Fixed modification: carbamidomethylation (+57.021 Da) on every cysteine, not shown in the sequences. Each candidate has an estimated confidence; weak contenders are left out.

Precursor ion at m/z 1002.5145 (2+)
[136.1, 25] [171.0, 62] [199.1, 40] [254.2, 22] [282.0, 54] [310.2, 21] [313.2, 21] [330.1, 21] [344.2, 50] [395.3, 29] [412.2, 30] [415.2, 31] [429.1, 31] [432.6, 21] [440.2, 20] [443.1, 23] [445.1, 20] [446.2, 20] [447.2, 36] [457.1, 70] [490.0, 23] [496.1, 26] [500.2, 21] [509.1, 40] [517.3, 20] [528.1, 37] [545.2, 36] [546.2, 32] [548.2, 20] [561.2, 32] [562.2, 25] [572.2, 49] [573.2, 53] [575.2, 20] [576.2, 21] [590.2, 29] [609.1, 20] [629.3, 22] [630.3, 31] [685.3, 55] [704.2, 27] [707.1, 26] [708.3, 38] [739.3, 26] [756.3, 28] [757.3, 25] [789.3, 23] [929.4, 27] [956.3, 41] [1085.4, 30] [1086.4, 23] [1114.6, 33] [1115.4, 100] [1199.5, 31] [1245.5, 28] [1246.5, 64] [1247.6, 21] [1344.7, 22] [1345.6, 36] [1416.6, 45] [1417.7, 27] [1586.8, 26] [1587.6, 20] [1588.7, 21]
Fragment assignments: immonium Y = 136.1, a2 = 171.0, b2 = 199.1, y2 or b3-H2O = 310.2, b4 = 429.1, y3-NH3 = 440.2, y3 = 457.1, y4 = 572.2, y5 = 685.3, b6 or y12 2+ = 707.1, y6-NH3 = 739.3, y6 = 756.3, y8 = 956.3, y9 = 1085.4, y9 isotope = 1086.4
Proposed peptides:
* VVETYDVIETVALDFYK | 99%
Modified residues: none | Precursor error: +0.3 ppm | Neutral mass: 2003.014 Da | Order not shown by the fragments: E3-T4, Y5-I8, T10-V11, F15-K17

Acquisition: Sample: Trichodesmium erythraeum IMS101. The proteins were cleaved with trypsin. Note that the instrument was Orbitrap Fusion. Fragment masses are of low resolution, good to about 0.5 m/z.